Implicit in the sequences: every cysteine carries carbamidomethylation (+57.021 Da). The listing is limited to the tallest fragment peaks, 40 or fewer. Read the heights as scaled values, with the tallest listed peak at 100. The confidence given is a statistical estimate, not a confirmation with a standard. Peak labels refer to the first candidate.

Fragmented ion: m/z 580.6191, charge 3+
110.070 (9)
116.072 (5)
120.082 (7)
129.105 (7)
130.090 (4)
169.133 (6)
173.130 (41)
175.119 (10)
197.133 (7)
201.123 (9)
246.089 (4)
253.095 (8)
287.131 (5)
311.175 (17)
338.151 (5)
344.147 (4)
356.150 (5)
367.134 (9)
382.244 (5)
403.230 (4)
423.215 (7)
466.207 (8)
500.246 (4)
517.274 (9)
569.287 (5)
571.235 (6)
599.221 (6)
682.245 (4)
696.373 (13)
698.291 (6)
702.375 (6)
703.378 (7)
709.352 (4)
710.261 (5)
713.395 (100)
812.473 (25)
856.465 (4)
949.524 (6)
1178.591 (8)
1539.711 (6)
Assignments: [(175.12, "y1 +R"), (403.23, "y3 +VE"), (517.27, "y4 +N"), (713.40, "y6 +PV"), (949.52, "y8 +HV"), (1178.59, "y10 +ND"), (1539.71, "y13 +ETM"), (201.12, "b2 +SL"), (500.25, "y4-17"), (696.37, "y6-17"), (173.13, "a2"), (246.09, "int MN"), (253.10, "int DH"), (367.13, "int NDH"), (466.21, "int NDHV"), (110.07, "immonium H")]
Assignment: SLETMNDHVPVNVER
Chance of being right: 0.99
PTMs: none
Calculated mass: 1738.8308 Da
Precursor mass error: +2.7 ppm
Cleavages seen: 7 of 14
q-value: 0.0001
Precursor neutral mass: 1738.835 Da

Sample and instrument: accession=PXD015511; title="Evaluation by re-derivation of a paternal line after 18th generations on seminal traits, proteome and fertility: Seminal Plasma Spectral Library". The sample originates from Oryctolagus cuniculus. Recorded for this sample: strain: paternal line R; material: seminal plasma; extract: 1D SDS-PAGE gel slices, in-gel trypsin digest. Digestion: trypsin. Note that the instrument was TripleTOF 5600.